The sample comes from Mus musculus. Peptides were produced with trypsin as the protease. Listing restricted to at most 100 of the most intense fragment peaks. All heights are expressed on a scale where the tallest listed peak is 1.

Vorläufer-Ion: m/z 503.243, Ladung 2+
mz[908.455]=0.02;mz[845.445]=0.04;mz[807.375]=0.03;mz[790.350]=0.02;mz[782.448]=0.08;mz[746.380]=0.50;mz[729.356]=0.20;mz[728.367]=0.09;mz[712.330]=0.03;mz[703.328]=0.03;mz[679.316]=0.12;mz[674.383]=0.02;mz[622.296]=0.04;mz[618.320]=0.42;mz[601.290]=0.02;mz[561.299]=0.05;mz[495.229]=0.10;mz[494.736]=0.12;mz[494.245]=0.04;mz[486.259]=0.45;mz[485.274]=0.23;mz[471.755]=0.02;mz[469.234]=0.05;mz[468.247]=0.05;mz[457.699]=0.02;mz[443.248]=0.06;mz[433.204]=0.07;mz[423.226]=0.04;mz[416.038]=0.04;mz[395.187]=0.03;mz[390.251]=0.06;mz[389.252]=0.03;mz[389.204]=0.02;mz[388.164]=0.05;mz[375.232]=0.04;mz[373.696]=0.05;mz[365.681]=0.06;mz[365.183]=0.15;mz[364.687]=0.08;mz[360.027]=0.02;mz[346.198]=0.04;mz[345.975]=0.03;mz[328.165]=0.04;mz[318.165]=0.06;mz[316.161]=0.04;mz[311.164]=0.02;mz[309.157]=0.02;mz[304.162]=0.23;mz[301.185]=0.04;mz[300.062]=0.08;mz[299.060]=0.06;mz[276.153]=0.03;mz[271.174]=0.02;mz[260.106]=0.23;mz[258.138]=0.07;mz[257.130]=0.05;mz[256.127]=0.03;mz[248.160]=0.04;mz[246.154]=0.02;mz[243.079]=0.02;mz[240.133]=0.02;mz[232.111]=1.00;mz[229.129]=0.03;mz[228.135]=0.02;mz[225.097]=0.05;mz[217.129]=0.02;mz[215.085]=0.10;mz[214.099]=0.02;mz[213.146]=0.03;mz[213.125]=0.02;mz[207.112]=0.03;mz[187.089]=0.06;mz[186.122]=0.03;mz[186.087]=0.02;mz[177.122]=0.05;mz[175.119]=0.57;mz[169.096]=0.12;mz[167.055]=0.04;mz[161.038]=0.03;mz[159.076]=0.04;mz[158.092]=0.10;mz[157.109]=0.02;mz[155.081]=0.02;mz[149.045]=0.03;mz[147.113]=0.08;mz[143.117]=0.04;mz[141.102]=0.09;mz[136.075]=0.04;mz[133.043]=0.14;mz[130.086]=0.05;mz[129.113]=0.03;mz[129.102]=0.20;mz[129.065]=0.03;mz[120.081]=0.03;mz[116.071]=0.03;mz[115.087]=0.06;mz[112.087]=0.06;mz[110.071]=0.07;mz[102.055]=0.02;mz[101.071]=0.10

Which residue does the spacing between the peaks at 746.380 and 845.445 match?
The gap is 99.065, which matches valine (V), residue mass 99.068.

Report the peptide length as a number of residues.
It has 8 residues.

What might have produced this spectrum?
1. C(+57.02)VQGKEER, secure, 99%

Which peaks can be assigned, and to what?
175.12 [y1]; 304.16 [y2]; 433.20 [y3]; 561.30 [y4]; 618.32 [y5]; 746.38 [y6]; 373.70 [y6(2+)]; 845.45 [y7]; 423.23 [y7(2+)]; 260.11 [b2]; 388.16 [b3]; 157.11 [y1-H2O]; 158.09 [y1-NH3]; 601.29 [y5-NH3]; 728.37 [y6-H2O]; 729.36 [y6-NH3]; 364.69 [y6-H2O(2+)]; 365.18 [y6-NH3(2+)]; 133.04 [a1]; 232.11 [a2]; 186.09 [internal QG]; 186.12 [internal GK]; 228.14 [internal VQ]; 101.07 [Imm-Q]; 102.06 [Imm-E]; 112.09 [Imm-R-NH3]; 129.11 [Imm-R]

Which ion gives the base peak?
You are looking at a2 at m/z 232.111, which corresponds to the first 2 residues (CV), charge 1+, minus CO.

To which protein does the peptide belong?
Unconventional myosin-VI (Myo6, Q64331), residues 236 to 243.

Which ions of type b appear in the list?
b2 and b3.